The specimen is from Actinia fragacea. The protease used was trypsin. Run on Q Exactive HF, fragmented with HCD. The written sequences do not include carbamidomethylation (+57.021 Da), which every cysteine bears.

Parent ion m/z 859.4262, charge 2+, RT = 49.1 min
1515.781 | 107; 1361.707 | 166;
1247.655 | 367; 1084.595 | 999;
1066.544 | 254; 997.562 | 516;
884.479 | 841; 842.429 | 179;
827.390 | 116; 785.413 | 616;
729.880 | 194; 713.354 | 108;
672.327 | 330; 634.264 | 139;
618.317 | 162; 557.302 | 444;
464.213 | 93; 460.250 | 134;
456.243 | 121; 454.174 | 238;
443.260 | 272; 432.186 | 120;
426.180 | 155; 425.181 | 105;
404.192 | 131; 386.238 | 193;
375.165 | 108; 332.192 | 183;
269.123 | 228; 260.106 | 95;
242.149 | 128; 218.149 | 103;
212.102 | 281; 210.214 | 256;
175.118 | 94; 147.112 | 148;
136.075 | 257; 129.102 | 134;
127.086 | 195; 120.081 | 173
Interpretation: AMGPNYSIVLDNGPAAK
Posterior probability: 99%
Precursor mass error: -7.4 ppm
Explained intensity: 73%
Source protein: Aminopeptidase W07G4.4 (LOC116302420, A0A6P8IMG4)
Measured neutral mass: 1716.838 Da
Order not fixed by the main ion series: A1-M2, P14-A15
Labelled peaks: 129.10 [y1-H2O], 136.08 [imm. Y], 147.11 [y1], 212.10 [int PN], 218.15 [y2], 260.11 [b3], 269.12 [int GPN], 375.17 [int PNY], 386.24 [y4], 432.19 [int GPNY], 443.26 [y5], 454.17 [b5-NH3], 557.30 [y6], 634.26 [b6], 672.33 [y7], 729.88 [y14^2], 785.41 [y8], 884.48 [y9], 997.56 [y10], 1084.60 [y11], 1247.66 [y12], 1361.71 [y13], 1515.78 [y15]